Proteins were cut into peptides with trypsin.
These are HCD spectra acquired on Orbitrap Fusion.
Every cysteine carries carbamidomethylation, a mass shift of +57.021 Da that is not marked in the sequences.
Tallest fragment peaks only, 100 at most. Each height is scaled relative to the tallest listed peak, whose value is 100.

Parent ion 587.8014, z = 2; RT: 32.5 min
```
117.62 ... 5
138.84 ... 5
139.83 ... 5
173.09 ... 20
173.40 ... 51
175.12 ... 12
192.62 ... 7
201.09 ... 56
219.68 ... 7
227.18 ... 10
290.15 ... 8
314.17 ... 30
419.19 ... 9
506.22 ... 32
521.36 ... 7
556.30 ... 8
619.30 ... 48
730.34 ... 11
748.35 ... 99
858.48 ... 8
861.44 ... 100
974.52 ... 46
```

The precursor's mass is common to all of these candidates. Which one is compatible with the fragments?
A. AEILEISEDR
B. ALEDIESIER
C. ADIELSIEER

Answer: A, AEILEISEDR.

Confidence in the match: high
Assigned peaks:
a2	173.09
y1	175.12
b2	201.09
internal-IL	227.18
y2	290.15
b3	314.17
y3	419.19
y4	506.22
b5	556.30
y5	619.30
y6-18	730.34
y6	748.35
y7	861.44
y8	974.52